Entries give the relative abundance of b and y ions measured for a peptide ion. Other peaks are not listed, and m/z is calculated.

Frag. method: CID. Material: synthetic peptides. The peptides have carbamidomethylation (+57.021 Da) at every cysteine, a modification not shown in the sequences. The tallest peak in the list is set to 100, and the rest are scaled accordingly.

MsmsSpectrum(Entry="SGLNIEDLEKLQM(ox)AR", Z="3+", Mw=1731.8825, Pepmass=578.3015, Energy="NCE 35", data=[(971.468, 1, "b9"), (823.433, 5, "y14^2"), (794.922, 13, "y13^2"), (738.380, 100, "y12^2"), (729.341, 5, "b7"), (681.358, 42, "y11^2"), (634.334, 3, "y5"), (624.816, 79, "y10^2"), (614.314, 1, "b6"), (560.295, 15, "y9^2"), (521.250, 5, "y4"), (502.781, 7, "y8^2"), (485.272, 9, "b5"), (446.239, 3, "y7^2"), (393.191, 2, "y3"), (381.718, 2, "y6^2"), (372.188, 5, "b4"), (258.145, 5, "b3")])

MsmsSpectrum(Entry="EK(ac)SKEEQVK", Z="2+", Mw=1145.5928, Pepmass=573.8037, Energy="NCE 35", data=[(1017.557, 10, "y8"), (1000.495, 67, "b8"), (901.426, 8, "b7"), (847.452, 100, "y7"), (773.368, 26, "b6"), (760.420, 21, "y6"), (644.325, 17, "b5"), (632.325, 61, "y5"), (515.282, 33, "b4"), (509.282, 55, "y8^2"), (503.282, 46, "y4"), (500.751, 12, "b8^2"), (451.217, 14, "b7^2"), (424.230, 31, "y7^2"), (387.187, 20, "b3"), (380.714, 30, "y6^2"), (374.240, 24, "y3"), (322.666, 7, "b5^2"), (316.666, 12, "y5^2"), (300.155, 30, "b2"), (258.145, 12, "b4^2"), (246.181, 11, "y2")])

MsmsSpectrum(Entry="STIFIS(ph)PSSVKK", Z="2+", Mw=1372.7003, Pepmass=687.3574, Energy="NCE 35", data=[(1227.602, 7, "b11"), (1185.628, 3, "y10"), (1072.544, 32, "y9"), (1000.439, 1, "b9"), (925.475, 38, "y8"), (913.407, 2, "b8"), (826.375, 3, "b7"), (812.391, 72, "y7"), (729.322, 2, "b6"), (645.393, 100, "y6"), (643.841, 17, "y11^2"), (614.305, 15, "b11^2"), (593.318, 71, "y10^2"), (562.324, 9, "b5"), (548.340, 8, "y5"), (536.776, 30, "y9^2"), (463.241, 2, "y8^2"), (461.308, 8, "y4"), (449.239, 23, "b4"), (406.699, 2, "y7^2"), (374.276, 8, "y3"), (323.200, 3, "y6^2"), (302.171, 12, "b3"), (275.208, 6, "y2")])

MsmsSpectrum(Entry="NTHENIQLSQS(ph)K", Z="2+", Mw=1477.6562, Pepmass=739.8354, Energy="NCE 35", data=[(1263.573, 5, "y10"), (1165.560, 5, "b10"), (1126.514, 8, "y9"), (1037.501, 4, "b9"), (997.471, 13, "y8"), (950.469, 17, "b8"), (883.428, 7, "y7"), (837.385, 15, "b7"), (709.326, 34, "b6"), (682.814, 100, "y11^2"), (666.783, 5, "b11^2"), (642.286, 35, "y5"), (632.290, 49, "y10^2"), (596.242, 7, "b5"), (583.283, 53, "b10^2"), (529.202, 15, "y4"), (519.254, 2, "b9^2"), (482.199, 12, "b4"), (442.170, 4, "y3"), (353.157, 4, "b3"), (314.111, 3, "y2")])

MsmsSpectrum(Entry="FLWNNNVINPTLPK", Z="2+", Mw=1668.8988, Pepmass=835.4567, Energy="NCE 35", data=[(1426.748, 74, "b12"), (1409.754, 41, "y12"), (1313.664, 12, "b11"), (1223.674, 30, "y11"), (1115.563, 37, "b9"), (1109.631, 21, "y10"), (1001.520, 18, "b8"), (995.588, 21, "y9"), (888.436, 18, "b7"), (881.545, 23, "y8"), (789.368, 6, "b6"), (782.477, 76, "y7"), (761.922, 3, "y13^2"), (705.380, 66, "y12^2"), (675.325, 7, "b5"), (669.393, 73, "y6"), (561.282, 4, "b4"), (555.350, 100, "y5"), (458.297, 3, "y4"), (447.239, 4, "b3"), (357.250, 12, "y3"), (261.160, 1, "b2"), (244.166, 21, "y2")])

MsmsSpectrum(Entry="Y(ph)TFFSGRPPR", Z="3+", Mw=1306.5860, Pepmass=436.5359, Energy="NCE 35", data=[(639.221, 3, "b4"), (532.785, 4, "y9^2"), (492.153, 2, "b3"), (482.262, 100, "y8^2"), (470.192, 2, "b7^2"), (408.727, 36, "y7^2"), (369.224, 2, "y3"), (345.085, 15, "b2"), (335.193, 19, "y6^2"), (291.677, 3, "y5^2"), (272.172, 1, "y2"), (175.119, 1, "y1")])

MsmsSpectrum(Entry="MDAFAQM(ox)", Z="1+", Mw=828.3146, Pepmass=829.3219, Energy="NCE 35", data=[(698.281, 4, "y6"), (664.276, 100, "b6"), (583.254, 15, "y5"), (536.217, 15, "b5"), (512.217, 28, "y4"), (465.180, 6, "b4"), (365.149, 30, "y3"), (318.112, 2, "b3"), (294.112, 22, "y2")])